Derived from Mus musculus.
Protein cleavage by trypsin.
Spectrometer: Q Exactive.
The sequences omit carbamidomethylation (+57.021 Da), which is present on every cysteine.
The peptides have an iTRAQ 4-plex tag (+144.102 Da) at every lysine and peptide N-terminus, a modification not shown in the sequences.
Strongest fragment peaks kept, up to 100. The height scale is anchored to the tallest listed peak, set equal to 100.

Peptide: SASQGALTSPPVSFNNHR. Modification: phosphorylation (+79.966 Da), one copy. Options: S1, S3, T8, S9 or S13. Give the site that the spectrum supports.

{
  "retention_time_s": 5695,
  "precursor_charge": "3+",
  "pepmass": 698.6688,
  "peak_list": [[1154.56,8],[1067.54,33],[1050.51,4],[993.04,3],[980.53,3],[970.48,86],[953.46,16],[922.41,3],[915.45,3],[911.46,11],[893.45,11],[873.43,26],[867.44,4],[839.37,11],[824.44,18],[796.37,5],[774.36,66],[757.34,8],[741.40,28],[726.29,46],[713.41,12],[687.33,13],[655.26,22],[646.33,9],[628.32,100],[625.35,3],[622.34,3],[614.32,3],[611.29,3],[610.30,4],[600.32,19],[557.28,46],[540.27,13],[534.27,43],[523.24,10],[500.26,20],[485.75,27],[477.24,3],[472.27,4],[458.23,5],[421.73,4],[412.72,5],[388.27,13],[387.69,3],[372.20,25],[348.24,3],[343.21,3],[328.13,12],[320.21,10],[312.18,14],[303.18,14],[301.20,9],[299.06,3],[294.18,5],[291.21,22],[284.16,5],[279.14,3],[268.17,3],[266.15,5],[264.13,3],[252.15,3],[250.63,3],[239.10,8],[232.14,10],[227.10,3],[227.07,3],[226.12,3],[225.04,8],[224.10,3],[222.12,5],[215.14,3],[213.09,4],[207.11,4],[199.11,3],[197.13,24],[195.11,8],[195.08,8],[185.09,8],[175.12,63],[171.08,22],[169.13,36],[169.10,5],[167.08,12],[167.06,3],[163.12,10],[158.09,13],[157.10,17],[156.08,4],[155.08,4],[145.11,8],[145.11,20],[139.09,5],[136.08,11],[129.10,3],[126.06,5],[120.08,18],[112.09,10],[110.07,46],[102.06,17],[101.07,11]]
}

The site of modification is S3; the peptide is SAS[Phospho]QGALTSPPVSFNNHR. ion(s): b1 at 232.14 and b2 at 303.18 | fits: S3 | does not fit: S1. The site that agrees with b5 at 655.26, b6 at 726.29 and b7 at 839.37 is S3 and not T8. The fragment evidence, b5 at 655.26, b6 at 726.29 and b7 at 839.37, agrees with S3 but not with S9.

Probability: 0.99
Peaks accounted for:
m/z 101.07: Imm-Q
m/z 110.07: Imm-H
m/z 112.09: Imm-R-NH3
m/z 120.08: Imm-F
m/z 145.11: cleaved tag
m/z 157.10: int. SP-CO
m/z 158.09: y1-NH3
m/z 167.08: int. SP-H2O
m/z 169.13: int. PV-CO
m/z 175.12: y1
m/z 185.09: int. SP
m/z 195.11: int. PP
m/z 197.13: int. PV
m/z 215.14: int. LT
m/z 232.14: b1
m/z 266.15: int. PVS-H2O
m/z 284.16: int. PVS
m/z 294.18: int. PPV
m/z 303.18: b2
m/z 312.18: y2
m/z 372.20: b3-H3PO4
m/z 387.69: y6²⁺
m/z 477.24: y8-NH3²⁺
m/z 485.75: y8²⁺
m/z 500.26: b4-H3PO4
m/z 523.24: y4-NH3
m/z 534.27: y9²⁺
m/z 540.27: y4
m/z 557.28: b5-H3PO4
m/z 628.32: y11²⁺
m/z 655.26: b5
m/z 687.33: y5
m/z 726.29: b6
m/z 741.40: b7-H3PO4
m/z 757.34: y6-NH3
m/z 774.36: y6
m/z 839.37: b7
m/z 873.43: y7
m/z 911.46: b17-H3PO4²⁺
m/z 922.41: b8-H2O
m/z 953.46: y8-NH3
m/z 970.48: y8
m/z 1050.51: y9-NH3
m/z 1067.54: y9
m/z 1154.56: y10